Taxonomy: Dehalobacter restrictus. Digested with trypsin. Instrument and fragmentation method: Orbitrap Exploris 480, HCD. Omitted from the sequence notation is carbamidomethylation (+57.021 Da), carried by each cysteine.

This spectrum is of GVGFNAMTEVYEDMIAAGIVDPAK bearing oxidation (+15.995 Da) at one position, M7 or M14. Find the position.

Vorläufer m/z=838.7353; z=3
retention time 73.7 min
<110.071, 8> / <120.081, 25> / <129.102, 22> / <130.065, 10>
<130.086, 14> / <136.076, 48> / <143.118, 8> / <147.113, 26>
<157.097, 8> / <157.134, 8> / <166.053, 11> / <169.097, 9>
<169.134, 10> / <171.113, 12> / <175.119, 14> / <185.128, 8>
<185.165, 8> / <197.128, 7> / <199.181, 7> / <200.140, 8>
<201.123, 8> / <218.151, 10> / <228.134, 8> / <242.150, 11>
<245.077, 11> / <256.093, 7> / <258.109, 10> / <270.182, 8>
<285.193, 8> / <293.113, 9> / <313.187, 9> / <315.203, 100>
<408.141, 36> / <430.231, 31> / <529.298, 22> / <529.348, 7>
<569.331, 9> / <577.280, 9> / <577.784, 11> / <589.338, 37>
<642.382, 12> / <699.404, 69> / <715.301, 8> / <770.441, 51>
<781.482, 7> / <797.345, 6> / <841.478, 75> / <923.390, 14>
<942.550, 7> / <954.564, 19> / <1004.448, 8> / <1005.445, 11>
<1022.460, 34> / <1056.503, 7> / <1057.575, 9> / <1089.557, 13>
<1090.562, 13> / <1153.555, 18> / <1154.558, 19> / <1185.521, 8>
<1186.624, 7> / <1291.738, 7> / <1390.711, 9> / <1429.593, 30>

It is M7, and not M14, that fits b9 at 923.390, b10 at 1022.460 and b13 at 1429.593. The modification is placed on M7, which gives GVGFNAM(+15.99)TEVYEDMIAAGIVDPAK.

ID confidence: very strong
Identified fragments: 120.081 [immonium F], 129.102 [a2], 130.086 [y1-NH3], 136.076 [immonium Y], 143.118 [int. GI-CO], 147.113 [y1], 157.097 [b2], 157.134 [int. IA-CO], 169.097 [int. PA], 171.113 [int. GI], 185.128 [int. IA], 200.140 [y2-H2O], 201.123 [y2-NH3], 218.151 [y2], 242.150 [int. AGI], 245.077 [int. ED], 270.182 [int. GIV], 293.113 [int. YE], 313.187 [int. IAAG], 315.203 [y3], 408.141 [int. YED], 430.231 [y4], 529.298 [y5], 642.382 [y6], 699.404 [y7], 770.441 [y8], 841.478 [y9], 923.390 [b9], 954.564 [y10], 1004.448 [b10-H2O], 1022.460 [b10], 1185.521 [b11], 1429.593 [b13]